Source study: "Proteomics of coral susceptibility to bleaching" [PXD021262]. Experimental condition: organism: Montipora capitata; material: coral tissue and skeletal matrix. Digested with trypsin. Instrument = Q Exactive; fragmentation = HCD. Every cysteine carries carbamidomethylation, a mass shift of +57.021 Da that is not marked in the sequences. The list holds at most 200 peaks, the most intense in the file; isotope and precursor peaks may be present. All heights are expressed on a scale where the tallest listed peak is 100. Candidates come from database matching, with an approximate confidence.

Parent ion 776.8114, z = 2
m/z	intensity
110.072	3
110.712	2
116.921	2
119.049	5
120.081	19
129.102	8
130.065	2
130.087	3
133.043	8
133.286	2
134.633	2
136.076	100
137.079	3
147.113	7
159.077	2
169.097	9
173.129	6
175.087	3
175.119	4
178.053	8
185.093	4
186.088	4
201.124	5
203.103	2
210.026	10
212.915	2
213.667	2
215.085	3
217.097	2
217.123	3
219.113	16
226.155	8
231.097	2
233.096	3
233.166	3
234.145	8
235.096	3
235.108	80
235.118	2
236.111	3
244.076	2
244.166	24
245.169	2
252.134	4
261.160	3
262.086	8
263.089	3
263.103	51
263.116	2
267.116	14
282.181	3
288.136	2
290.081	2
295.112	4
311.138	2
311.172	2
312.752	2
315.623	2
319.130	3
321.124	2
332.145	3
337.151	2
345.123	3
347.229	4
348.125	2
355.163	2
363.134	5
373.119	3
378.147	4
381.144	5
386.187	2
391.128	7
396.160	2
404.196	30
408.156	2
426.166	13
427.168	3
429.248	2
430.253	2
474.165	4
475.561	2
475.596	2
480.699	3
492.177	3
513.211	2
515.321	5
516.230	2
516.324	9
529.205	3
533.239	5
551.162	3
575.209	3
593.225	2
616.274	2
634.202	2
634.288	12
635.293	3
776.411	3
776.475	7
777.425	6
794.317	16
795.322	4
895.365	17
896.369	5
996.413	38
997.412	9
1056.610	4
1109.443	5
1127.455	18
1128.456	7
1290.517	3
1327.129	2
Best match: DFYMTTCTECPK 99%
Molecular formula: C65H97N15O23S3
Monoisotopic mass: 1551.6044 Da
Precursor mass error: +2.5 ppm
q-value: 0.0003
Neutral mass: 1551.608 Da
Stretches of unproven order: D1-F2
Peak annotations:
m/z 120.081: imm F
m/z 129.102: y1-H2O
m/z 130.087: y1-NH3
m/z 133.043: imm C(cam)
m/z 136.076: imm Y
m/z 137.079: imm Y M+1
m/z 147.113: y1
m/z 185.093: int TT-H2O
m/z 203.103: int TT
m/z 215.085: int MT-H2O
m/z 226.155: y2-H2O
m/z 231.097: int TE
m/z 233.096: int MT
m/z 235.108: a2
m/z 236.111: a2 M+1
m/z 244.076: int TC-H2O
m/z 244.166: y2
m/z 245.169: y2 M+1
m/z 262.086: int TC
m/z 263.089: int TC M+1
m/z 263.103: b2
m/z 267.116: int YM-CO
m/z 290.081: int EC
m/z 295.112: int YM
m/z 311.138: int FY
m/z 345.123: int TTC-H2O
m/z 363.134: int TTC
m/z 373.119: int CTE-H2O
m/z 378.147: int YMT-H2O
m/z 386.187: y3-H2O
m/z 391.128: int CTE
m/z 396.160: int YMT
m/z 404.196: y3
m/z 408.156: b3-H2O
m/z 426.166: b3
m/z 427.168: b3 M+1
m/z 492.177: int TCTE
m/z 533.239: y4
m/z 551.162: int CTEC
m/z 616.274: y5-H2O
m/z 634.288: y5
m/z 635.293: y5 M+1
m/z 794.317: y6
m/z 795.322: y6 M+1
m/z 895.365: y7
m/z 896.369: y7 M+1
m/z 996.413: y8
m/z 997.412: y8 M+1
m/z 1109.443: y9-H2O
m/z 1127.455: y9
m/z 1128.456: y9 M+1
m/z 1290.517: y10